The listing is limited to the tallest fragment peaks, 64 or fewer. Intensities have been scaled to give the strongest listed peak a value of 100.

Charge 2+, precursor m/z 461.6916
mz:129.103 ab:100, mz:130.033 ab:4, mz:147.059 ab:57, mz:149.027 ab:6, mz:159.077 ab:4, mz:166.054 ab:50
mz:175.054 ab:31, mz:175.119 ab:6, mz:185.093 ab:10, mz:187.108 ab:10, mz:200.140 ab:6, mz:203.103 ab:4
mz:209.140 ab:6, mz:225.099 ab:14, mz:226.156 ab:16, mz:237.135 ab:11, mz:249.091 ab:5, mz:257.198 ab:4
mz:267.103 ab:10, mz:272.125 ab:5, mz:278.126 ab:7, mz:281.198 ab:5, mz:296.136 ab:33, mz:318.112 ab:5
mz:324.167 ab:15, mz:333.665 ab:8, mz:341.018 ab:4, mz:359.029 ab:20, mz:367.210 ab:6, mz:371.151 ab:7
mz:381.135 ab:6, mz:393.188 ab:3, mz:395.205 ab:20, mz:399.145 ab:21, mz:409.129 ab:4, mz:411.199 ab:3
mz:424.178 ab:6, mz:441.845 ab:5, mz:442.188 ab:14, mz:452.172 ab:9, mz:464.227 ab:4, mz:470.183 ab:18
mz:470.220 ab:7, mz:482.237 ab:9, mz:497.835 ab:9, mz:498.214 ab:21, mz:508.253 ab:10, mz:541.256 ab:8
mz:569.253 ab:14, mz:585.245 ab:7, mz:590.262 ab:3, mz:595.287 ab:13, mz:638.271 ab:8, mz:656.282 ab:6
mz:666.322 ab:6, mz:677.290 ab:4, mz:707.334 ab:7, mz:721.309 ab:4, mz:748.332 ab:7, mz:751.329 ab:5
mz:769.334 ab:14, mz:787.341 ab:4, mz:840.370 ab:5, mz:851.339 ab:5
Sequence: ACASHVSTM(+15.99)
P(correct): 0.99
Modified residues: oxidation on M9; Theoretical neutral mass: 921.3684 Da; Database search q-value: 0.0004; Source protein: Drebrin-like protein (DBNL, Q9UJU6); Protein positions: 96-104; Order taken from the database: none
Ion assignments: {"147.06": "a2", "166.05": "y1", "175.05": "b2", "203.10": "y2-CH4SO", "249.09": "y2-H2O", "267.10": "y2", "278.13": "int. ASH-H2O", "296.14": "int. ASH", "324.17": "int. SHV", "395.21": "int. ASHV", "399.15": "int. CASH", "411.20": "int. SHVS", "442.19": "a5", "452.17": "b5-H2O", "470.18": "b5", "541.26": "a6", "569.25": "b6", "590.26": "y5", "638.27": "b7-H2O", "656.28": "b7", "677.29": "y6", "748.33": "y7", "787.34": "y8-CH4SO", "851.34": "y8"}

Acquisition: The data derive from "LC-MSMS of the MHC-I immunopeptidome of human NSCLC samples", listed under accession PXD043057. The sample material stems from Homo sapiens. Conditions of this sample: material: lung tumor tissue; clinical group: non-small cell lung carcinoma; extract: MHC class I immunoprecipitation (W6/32), eluted peptides. Enzyme: none (no digestion step). Source instrument: orbitrap.